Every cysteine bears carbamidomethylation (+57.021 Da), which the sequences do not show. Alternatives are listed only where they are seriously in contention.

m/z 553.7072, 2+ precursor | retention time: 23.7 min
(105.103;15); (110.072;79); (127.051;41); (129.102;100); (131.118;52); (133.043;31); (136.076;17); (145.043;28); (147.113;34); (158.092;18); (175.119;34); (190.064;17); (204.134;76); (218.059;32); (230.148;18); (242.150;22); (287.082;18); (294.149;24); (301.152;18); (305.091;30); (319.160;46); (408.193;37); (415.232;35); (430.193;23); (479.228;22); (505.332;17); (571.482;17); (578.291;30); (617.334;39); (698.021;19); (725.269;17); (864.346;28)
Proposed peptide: CGSCYANM[Oxidation]K
Posterior probability: 99%
Modified residues: oxidation on M8
Elemental formula: C42H67N13O16S3
Calculated monoisotopic mass: 1105.3991 Da
Error: +0.7 ppm
Cleavages seen: 6 of 8
Neutral mass: 1105.400 Da
Order not fixed by the main ion series: C1-G2, C4-Y5
Matched peaks:
(105.103;15) "?"; (110.072;79) "?"; (127.051;41) "?"; (129.102;100) "y1-H2O"; (131.118;52) "?"; (133.043;31) "a1"; (136.076;17) "imm Y"; (145.043;28) "?"; (147.113;34) "y1"; (158.092;18) "?"; (175.119;34) "?"; (190.064;17) "a2"; (204.134;76) "?"; (218.059;32) "b2"; (230.148;18) "y2-CH4SO"; (242.150;22) "?"; (287.082;18) "b3-H2O"; (294.149;24) "y2"; (301.152;18) "?"; (305.091;30) "b3"; (319.160;46) "?"; (408.193;37) "y3"; (415.232;35) "y4-CH4SO"; (430.193;23) "?"; (479.228;22) "y4"; (505.332;17) "?"; (571.482;17) "?"; (578.291;30) "y5-CH4SO"; (617.334;39) "?"; (698.021;19) "?"; (725.269;17) "?"; (864.346;28) "?"

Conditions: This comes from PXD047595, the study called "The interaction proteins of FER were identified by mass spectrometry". Species sampled: Arabidopsis thaliana. Recorded for this sample: genotype: FER-GFP transgenic; treatment: FER-GFP pull-down. The sample was digested using trypsin. Fragmentation: HCD; instrument: Q Exactive Plus.